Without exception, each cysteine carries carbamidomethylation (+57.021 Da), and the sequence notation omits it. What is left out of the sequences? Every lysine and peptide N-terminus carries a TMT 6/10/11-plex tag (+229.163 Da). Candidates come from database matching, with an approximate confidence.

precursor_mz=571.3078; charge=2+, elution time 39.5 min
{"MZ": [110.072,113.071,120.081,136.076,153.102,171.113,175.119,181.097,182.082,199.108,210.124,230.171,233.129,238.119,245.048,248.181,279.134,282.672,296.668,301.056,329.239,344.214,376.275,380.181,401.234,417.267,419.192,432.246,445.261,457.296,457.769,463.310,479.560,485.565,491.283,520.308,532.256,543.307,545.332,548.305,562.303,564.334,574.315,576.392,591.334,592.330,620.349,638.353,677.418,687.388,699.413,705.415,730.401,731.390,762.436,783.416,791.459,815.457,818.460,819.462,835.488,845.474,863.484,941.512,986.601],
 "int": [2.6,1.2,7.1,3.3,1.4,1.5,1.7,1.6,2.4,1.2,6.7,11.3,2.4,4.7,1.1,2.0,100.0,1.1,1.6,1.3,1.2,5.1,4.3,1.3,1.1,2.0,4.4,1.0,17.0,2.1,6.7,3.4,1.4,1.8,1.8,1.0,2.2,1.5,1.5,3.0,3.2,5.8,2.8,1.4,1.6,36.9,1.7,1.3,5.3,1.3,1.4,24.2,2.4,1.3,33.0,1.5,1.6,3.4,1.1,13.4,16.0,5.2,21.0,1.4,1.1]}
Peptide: NTFIGTPY
Reliability: near certain, 99%
Not ruled out: none close
Share of listed intensity explained: 76%
Bonds covered: 7 of 7
Measured neutral mass: 1140.601 Da
Annotated peaks: 120.081: immonium F, 136.076: immonium Y, 171.113: int IG, 181.097: int TP-H2O, 182.082: y1, 199.108: int TP, 230.171: intact tag, 279.134: y2, 344.214: b1, 380.181: y3, 417.267: a2, 419.192: y4-H2O, 445.261: b2, 562.303: parent-H2O²⁺, 564.334: a3, 574.315: b3-H2O, 592.330: b3, 677.418: a4, 705.415: b4, 762.436: b5, 835.488: a6, 845.474: b6-H2O, 863.484: b6

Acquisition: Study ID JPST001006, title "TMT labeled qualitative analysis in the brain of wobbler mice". Derived from Mus musculus. Sample details: material: brain; tmt mix: wobbler and wild type; fraction: 12. The digesting enzyme was trypsin. The instrument was Q Exactive.